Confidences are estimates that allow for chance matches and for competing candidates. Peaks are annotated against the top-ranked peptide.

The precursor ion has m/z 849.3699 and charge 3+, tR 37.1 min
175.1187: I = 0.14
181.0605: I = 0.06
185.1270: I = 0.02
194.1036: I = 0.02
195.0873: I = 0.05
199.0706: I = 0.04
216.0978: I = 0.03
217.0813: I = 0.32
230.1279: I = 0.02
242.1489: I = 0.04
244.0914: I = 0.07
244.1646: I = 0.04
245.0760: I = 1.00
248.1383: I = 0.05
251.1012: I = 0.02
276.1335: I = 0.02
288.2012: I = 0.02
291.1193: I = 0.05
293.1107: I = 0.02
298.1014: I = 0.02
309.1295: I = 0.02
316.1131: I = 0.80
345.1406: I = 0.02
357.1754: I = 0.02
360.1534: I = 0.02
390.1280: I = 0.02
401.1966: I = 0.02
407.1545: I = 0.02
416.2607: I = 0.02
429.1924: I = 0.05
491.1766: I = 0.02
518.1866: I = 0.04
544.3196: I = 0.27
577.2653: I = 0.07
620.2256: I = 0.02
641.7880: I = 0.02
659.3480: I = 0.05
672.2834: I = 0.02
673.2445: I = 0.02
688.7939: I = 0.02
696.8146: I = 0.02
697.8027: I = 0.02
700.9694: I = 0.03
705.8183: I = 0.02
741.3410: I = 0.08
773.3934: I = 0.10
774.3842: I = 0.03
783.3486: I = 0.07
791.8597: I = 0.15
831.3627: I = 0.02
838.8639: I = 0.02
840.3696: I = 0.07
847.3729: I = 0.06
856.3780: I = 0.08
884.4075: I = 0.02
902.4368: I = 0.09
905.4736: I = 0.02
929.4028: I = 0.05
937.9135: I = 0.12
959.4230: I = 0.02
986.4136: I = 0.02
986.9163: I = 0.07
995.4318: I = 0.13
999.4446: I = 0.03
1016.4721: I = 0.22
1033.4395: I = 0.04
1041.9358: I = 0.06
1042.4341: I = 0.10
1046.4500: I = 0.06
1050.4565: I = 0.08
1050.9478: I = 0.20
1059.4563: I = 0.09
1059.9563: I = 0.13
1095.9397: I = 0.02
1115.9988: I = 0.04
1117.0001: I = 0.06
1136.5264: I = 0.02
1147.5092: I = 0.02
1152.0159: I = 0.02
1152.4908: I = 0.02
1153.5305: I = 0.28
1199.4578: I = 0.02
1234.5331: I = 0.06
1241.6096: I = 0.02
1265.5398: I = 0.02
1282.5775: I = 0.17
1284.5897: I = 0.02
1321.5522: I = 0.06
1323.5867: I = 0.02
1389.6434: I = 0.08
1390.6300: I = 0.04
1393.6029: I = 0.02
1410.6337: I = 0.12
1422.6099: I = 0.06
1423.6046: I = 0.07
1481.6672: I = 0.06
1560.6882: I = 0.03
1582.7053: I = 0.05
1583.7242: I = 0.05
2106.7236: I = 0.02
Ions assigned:
- b2, 245.0760
- b3, 316.1131
- a2, 217.0813
- y9, 1153.5305
- y4, 544.3196
- y8, 1016.4721
- y17-NH3^2, 1050.9478
- y10, 1282.5775
- y13^2, 791.8597
- y1, 175.1187
- y16^2, 995.4318
- y17^2 isotope, 1059.9563
- y11, 1410.6337
- y15^2, 937.9135
- y6, 773.3934
- y7, 902.4368
- y17^2, 1059.4563
- y14^2, 856.3780
- y12^2, 741.3410
- y17-H2O^2, 1050.4565
- internal QD, 244.0914
- y16-NH3^2, 986.9163
- y13-NH3^2, 783.3486
- y9^2, 577.2653
- y12, 1481.6672
- y14-H2O^2, 847.3729
- y15-NH3^2, 929.4028
- y13, 1582.7053
- b4, 429.1924
- y5, 659.3480
- y18^2, 1115.9988
- internal IQ, 242.1489
- internal QD-CO, 216.0978
- y8-NH3, 999.4446
- b3-H2O, 298.1014
- y11^2, 705.8183
- y3, 416.2607
- internal QDY, 407.1545
- y10-NH3, 1265.5398
- y11-H2O^2, 696.8146
- y2, 288.2012
- internal IQD, 357.1754
- internal YE, 293.1107
- internal AI, 185.1270
- y10^2, 641.7880
- b6, 672.2834
- y7-H2O, 884.4075
- y16-H2O^2, 986.4136
Sequence: DEAIQDYETAQEHNENDQQIR
Posterior probability: 0.99
Mods: none | Intensity explained: 76% | Protein match: DnaJ homolog subfamily C member 3 (DNAJC3, Q13217) | Position in protein: 357-377 | Species: Homo sapiens | Order not shown by the fragments: D1-E2
Likely co-fragmented peptide: QFTSSTSYNRGDSTF/2 at m/z 849.37, with b2 276.1335, y8 959.4230, y9 1046.4500, y11 1234.5331, y13 1422.6099

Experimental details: The biological material was derived from Homo sapiens. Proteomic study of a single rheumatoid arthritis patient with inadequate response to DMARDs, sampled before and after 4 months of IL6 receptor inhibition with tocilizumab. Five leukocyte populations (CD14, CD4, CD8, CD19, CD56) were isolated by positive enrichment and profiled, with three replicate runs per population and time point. The data were collected using HCD fragmentation.